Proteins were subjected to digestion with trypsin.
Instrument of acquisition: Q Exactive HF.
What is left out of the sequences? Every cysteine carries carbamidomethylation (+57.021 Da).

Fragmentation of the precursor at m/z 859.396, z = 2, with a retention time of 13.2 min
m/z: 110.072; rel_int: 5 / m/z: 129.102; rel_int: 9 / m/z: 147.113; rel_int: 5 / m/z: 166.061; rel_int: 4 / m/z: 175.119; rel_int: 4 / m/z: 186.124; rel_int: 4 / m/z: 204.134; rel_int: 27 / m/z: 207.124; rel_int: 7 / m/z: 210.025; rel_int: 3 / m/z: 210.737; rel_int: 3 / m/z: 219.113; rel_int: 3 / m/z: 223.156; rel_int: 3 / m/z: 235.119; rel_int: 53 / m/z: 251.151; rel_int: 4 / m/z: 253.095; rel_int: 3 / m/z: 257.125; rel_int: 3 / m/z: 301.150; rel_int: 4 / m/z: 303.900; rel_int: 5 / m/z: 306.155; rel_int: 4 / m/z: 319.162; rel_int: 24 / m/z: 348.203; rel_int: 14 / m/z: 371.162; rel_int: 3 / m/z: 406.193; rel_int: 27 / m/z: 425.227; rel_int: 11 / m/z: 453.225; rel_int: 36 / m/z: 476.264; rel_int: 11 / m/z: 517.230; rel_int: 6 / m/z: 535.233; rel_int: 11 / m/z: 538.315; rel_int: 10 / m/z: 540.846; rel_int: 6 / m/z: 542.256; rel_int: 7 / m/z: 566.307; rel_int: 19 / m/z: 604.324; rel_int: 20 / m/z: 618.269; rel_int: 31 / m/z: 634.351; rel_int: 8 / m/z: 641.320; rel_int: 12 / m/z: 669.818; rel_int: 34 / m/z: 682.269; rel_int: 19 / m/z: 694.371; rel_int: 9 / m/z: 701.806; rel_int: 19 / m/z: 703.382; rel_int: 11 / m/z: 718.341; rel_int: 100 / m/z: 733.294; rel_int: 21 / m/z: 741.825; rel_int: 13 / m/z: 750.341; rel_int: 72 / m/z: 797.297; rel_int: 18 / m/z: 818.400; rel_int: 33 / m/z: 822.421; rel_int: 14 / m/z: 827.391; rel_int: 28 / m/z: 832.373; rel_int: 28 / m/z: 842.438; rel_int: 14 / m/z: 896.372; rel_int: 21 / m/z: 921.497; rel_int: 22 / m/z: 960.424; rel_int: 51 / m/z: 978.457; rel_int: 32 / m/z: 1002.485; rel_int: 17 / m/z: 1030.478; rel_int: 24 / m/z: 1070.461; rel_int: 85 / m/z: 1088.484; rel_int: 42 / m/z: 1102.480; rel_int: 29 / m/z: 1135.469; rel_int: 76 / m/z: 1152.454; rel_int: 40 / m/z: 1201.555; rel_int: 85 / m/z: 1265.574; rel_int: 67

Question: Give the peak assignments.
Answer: y1 +K = 147.113 | y2 +G = 204.134 | y3 +N(deam) = 319.162 | y4 +S = 406.193 | y5 +E = 535.233 | y6 +M(ox) = 682.269 | y7 +D = 797.297 | y8 +V = 896.372 | y11 +IQQ = 1265.574 | y12++ +H = 701.806 | y13++ +P = 750.341 | b2 +FA = 219.113 | b4 +PH = 453.225 | b5 +I = 566.307 | b6 +Q = 694.371 | b7 +Q = 822.421 | b8 +V = 921.497 | y1-H2O = 129.102 | y2-H2O = 186.124 | y3-H2O = 301.150 | y5-H2O = 517.230 | y6-CH4SO = 618.269 | y8-CH4SO = 832.373 | y9-CH4SO = 960.424 | y10-CH4SO = 1088.484 | y10-NH3 = 1135.469 | y12-CH4SO++ = 669.818 | y13-CH4SO++ = 718.341 | y13-NH3++ = 741.825 | a4 = 425.227 | a5 = 538.315 | int. APH = 306.155 | int. PHI = 348.203 | int. PHIQ = 476.264 | int. PHIQQ = 604.324 | immonium H = 110.072

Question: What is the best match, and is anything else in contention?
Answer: {"FAPHIQQVDM(ox)ESN(deam)GK": 0.99}

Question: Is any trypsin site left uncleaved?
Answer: It has none.